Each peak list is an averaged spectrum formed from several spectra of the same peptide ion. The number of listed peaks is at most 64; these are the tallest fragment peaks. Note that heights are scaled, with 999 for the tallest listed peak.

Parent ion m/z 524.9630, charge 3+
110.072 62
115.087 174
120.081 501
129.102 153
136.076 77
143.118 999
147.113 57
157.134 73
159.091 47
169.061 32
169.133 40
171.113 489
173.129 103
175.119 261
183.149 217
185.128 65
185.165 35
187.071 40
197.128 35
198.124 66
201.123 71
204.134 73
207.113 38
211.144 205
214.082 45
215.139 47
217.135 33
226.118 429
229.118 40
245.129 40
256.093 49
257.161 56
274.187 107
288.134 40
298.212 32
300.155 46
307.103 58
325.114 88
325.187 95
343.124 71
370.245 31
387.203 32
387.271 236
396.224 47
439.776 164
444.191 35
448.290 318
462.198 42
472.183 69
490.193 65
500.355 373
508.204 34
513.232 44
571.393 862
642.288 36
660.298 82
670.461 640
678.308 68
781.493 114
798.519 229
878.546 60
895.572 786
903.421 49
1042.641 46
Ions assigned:
- y1, 175.119
- y2, 274.187
- y3, 387.271
- y4, 500.355
- y5, 571.393
- y6, 670.461
- y7, 798.519
- y8, 895.572
- y8^2, 448.290
- y9, 1042.641
- b2, 171.113
- b3, 300.155
- b7, 678.308
- b9, 903.421
- y2-NH3, 257.161
- y3-NH3, 370.245
- y7-NH3, 781.493
- y8-NH3, 878.546
- y8-NH3^2, 439.776
- b6-H2O, 513.232
- b7-H2O, 660.298
- a2, 143.118
- int. AL-CO, 157.134
- int. EG-H2O, 169.061
- int. AL, 185.128
- int. EG, 187.071
- int. PQ-CO, 198.124
- int. VE-CO, 201.123
- int. FP-CO, 217.135
- int. PQ, 226.118
- int. VE, 229.118
- int. FP, 245.129
- int. ALL, 298.212
- int. PQV, 325.187
- int. PQVA, 396.224
- immonium F, 120.081
Leading candidate: AVEGSSFPQVALLVR
Est. probability: 0.99
Chemical formula: C71H117N19O21; Calculated monoisotopic mass: 1571.8671 Da; Matched intensity: 79%; Protein match: Proline--tRNA ligase (proS, P16659); Protein positions: 285-299; Residues the ladder does not order: A1-V2, G4-S6

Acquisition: Organism(s): Escherichia coli. Method used for fragmentation: HCD.